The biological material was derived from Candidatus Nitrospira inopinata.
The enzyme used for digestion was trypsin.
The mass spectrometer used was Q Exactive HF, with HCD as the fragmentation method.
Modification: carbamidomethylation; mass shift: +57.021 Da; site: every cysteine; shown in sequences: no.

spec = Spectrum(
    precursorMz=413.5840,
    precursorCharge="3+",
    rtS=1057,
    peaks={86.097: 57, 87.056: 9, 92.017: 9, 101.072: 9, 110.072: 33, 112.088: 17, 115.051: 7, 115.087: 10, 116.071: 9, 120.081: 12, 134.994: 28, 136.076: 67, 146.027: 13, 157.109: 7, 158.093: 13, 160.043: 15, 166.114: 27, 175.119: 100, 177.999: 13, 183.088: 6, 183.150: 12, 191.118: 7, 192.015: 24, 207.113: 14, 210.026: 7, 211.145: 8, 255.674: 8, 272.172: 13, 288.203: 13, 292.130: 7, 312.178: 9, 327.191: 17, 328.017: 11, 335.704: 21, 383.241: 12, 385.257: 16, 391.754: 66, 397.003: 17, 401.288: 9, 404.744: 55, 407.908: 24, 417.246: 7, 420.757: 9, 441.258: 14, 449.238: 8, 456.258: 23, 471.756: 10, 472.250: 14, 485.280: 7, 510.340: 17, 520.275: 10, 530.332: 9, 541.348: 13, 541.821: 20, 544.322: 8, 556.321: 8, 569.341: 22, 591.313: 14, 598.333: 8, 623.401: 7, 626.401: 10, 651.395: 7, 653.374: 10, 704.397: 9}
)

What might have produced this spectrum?
RLEGLPLERR
ID confidence: confident, 99%

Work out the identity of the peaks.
{"86.097": "immonium L/I", "112.088": "immonium R-17", "157.109": "y1-18", "158.093": "y1-17", "166.114": "y2^2", "175.119": "y1", "191.118": "b3-18^2", "327.191": "y5-17^2", "335.704": "y5^2", "383.241": "y6-18^2", "407.908": "prec-17^3", "420.757": "y7^2", "456.258": "b4", "485.280": "y8^2", "541.348": "a5", "541.821": "y9^2", "556.321": "y4-17", "569.341": "b5", "653.374": "y5-17"}

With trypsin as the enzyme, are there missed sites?
2, located after R1 and R9.

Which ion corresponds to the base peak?
Peak at m/z 175.119, assigned y1: the last residue (R), charge 1+.

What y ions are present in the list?
y1, y2, y5, y7, y8 and y9.

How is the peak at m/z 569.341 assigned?
It is b5 at m/z 569.341: the first 5 residues (RLEGL), charge 1+.